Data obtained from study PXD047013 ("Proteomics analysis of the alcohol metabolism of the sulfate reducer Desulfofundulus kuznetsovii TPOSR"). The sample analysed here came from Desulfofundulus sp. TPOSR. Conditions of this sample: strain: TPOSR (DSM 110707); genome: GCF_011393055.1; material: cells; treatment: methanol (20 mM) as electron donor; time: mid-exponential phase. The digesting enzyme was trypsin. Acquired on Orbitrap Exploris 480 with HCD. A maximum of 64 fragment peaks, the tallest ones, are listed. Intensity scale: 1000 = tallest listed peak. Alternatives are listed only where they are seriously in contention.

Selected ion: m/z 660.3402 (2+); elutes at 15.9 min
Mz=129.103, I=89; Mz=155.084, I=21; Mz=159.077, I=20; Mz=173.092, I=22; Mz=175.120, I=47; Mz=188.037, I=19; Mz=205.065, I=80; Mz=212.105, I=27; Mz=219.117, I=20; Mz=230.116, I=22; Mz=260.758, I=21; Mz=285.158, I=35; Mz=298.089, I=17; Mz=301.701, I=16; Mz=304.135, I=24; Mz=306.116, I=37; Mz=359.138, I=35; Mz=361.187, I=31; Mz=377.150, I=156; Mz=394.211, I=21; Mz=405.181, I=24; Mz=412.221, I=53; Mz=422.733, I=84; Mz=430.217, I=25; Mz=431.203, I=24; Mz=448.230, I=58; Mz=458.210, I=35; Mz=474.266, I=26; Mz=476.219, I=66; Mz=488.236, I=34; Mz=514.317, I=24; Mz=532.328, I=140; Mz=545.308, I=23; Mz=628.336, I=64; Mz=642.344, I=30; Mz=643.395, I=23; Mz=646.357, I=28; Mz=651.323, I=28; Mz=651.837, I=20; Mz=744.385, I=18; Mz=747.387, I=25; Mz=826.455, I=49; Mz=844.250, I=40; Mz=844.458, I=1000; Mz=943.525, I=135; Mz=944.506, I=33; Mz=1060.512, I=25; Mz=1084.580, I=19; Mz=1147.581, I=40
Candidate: ATGM[Oxidation]VPTTAIGER (99%)
Modifications: oxidation on M4
Theoretical neutral mass: 1318.6551 Da
Cleavages seen: 9 of 12
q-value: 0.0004
Neutral mass: 1318.666 Da
Specificity: one end was not made by the enzyme
Residues whose order the peaks leave open: A1-T2, P6-T7, G11-E12
Peak labels:
Mz=129.103, I=89, ann=?; Mz=155.084, I=21, ann=b2-H2O; Mz=159.077, I=20, ann=internal TG; Mz=173.092, I=22, ann=b2; Mz=175.120, I=47, ann=y1; Mz=188.037, I=19, ann=?; Mz=205.065, I=80, ann=internal GM[Oxidation]; Mz=212.105, I=27, ann=b3-H2O; Mz=219.117, I=20, ann=?; Mz=230.116, I=22, ann=b3; Mz=260.758, I=21, ann=?; Mz=285.158, I=35, ann=?; Mz=298.089, I=17, ann=?; Mz=301.701, I=16, ann=?; Mz=304.135, I=24, ann=internal GM[Oxidation]V; Mz=306.116, I=37, ann=internal TGM[Oxidation]; Mz=359.138, I=35, ann=b4-H2O; Mz=361.187, I=31, ann=y3; Mz=377.150, I=156, ann=b4; Mz=394.211, I=21, ann=?; Mz=405.181, I=24, ann=internal TGM[Oxidation]V; Mz=412.221, I=53, ann=b5-CH4SO; Mz=422.733, I=84, ann=y8(2+); Mz=430.217, I=25, ann=?; Mz=431.203, I=24, ann=?; Mz=448.230, I=58, ann=?; Mz=458.210, I=35, ann=b5-H2O; Mz=474.266, I=26, ann=y4; Mz=476.219, I=66, ann=b5; Mz=488.236, I=34, ann=?; Mz=514.317, I=24, ann=?; Mz=532.328, I=140, ann=?; Mz=545.308, I=23, ann=y5; Mz=628.336, I=64, ann=y6-H2O; Mz=642.344, I=30, ann=?; Mz=643.395, I=23, ann=?; Mz=646.357, I=28, ann=y6; Mz=651.323, I=28, ann=precursor-H2O(2+); Mz=651.837, I=20, ann=?; Mz=744.385, I=18, ann=?; Mz=747.387, I=25, ann=?; Mz=826.455, I=49, ann=y8-H2O; Mz=844.250, I=40, ann=?; Mz=844.458, I=1000, ann=y8; Mz=943.525, I=135, ann=y9; Mz=944.506, I=33, ann=?; Mz=1060.512, I=25, ann=?; Mz=1084.580, I=19, ann=?; Mz=1147.581, I=40, ann=y11